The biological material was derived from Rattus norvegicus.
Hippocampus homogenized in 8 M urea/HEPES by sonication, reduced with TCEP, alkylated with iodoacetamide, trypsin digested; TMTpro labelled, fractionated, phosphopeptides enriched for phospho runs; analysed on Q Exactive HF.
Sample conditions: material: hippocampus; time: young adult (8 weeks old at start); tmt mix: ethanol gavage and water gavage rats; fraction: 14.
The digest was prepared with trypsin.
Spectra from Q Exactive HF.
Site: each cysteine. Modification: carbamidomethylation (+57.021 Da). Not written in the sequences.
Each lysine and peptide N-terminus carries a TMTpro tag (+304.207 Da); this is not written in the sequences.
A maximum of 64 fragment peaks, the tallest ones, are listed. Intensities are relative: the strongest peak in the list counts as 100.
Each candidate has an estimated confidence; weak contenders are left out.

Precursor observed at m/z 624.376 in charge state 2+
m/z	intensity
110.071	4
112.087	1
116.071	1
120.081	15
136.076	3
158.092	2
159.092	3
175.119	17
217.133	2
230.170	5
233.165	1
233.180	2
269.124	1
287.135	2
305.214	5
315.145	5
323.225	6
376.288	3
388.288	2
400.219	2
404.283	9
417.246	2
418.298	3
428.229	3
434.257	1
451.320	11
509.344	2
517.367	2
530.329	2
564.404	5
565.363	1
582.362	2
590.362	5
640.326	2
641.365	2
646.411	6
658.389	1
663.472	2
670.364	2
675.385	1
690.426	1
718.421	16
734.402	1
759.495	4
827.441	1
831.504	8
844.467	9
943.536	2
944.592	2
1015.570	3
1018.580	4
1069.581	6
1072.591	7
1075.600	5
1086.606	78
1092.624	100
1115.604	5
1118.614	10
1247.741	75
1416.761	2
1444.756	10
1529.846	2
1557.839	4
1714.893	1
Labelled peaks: 175.119 (y1 +R), 417.246 (y3 +LE), 530.329 (y4 +I), 658.389 (y5 +Q), 844.467 (y6 +W), 404.283 (b1 +V), 590.362 (b2 +W), 718.421 (b3 +Q), 831.504 (b4 +I), 944.592 (b5 +L), 158.092 (y1-NH3), 287.135 (y2-NH3), 400.219 (y3-NH3), 641.365 (y5-NH3), 827.441 (y6-NH3), 376.288 (a1), 690.426 (a3), 1247.741 (precursor), 112.087 (immonium R-NH3), 159.092 (immonium W), 305.214 (whole tag)
Candidates, best first: {"VWQILER": 0.99}
PTMs: only the fixed ones; Monoisotopic mass: 1246.7358 Da; Bonds covered: 6 of 6; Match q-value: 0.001; Species: Rattus norvegicus; Observed mass: 1246.737 Da